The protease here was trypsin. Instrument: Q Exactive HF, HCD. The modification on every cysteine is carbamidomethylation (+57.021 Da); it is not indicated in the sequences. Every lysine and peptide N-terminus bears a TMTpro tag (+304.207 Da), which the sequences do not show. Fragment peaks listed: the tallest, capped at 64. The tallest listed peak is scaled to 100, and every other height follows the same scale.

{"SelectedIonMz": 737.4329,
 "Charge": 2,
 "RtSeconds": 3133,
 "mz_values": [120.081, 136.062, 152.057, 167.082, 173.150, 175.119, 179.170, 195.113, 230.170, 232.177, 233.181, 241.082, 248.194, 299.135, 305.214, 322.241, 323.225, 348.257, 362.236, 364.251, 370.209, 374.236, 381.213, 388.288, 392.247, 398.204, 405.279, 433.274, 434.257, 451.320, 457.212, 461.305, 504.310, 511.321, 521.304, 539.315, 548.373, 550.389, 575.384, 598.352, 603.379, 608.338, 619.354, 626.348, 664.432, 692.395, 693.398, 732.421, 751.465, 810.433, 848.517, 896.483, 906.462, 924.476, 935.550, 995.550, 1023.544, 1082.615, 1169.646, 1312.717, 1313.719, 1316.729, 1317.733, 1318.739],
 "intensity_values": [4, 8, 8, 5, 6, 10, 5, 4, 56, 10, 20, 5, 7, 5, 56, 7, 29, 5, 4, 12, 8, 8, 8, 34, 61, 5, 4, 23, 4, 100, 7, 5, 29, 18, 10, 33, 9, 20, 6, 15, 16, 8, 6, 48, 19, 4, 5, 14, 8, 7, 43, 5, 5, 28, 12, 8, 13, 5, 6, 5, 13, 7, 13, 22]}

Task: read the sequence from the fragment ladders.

Precursor neutral mass is 1472.851 Da (m/z 737.4329, charge state 2+).

y series from the C-terminal end, starting value H2O + H+ (19.018):
y1 451.320: +432.302 = K(+304.21)
y2 550.389: +99.069 = V
y3 664.432: +114.043 = N
y4 751.465: +87.033 = S
y5 848.517: +97.052 = P
y6 935.550: +87.033 = S
y7 1082.615: +147.065 = F
Taking the last y ion from MH+ leaves 391.24 = S with the terminal +304.21

b ladder, starting at 1.007 for a proton, read from the N-terminus:
b1 392.247: +391.240 = S with the terminal +304.21
b2 539.315: +147.068 = F
b3 626.348: +87.033 = S
b5 810.433: +184.085 = possibly P + S
b6 924.476: +114.043 = N
b7 1023.544: +99.068 = V
MH+ minus water minus the last b ion: 432.30 = K(+304.21)

Calculated mass 1472.848 Da; matched peptide SFSPSNVK.

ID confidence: high, 99%
Fragment annotation:
451.320,y1
550.389,y2
664.432,y3
751.465,y4
848.517,y5
935.550,y6
1082.615,y7
392.247,b1
539.315,b2
626.348,b3
810.433,b5
924.476,b6
1023.544,b7
521.304,b2-H2O
608.338,b3-H2O
906.462,b6-H2O
364.251,a1
511.321,a2
598.352,a3
896.483,a6
995.550,a7
299.135,PSN internal
398.204,PSNV internal
120.081,imm(F)
305.214,tag ion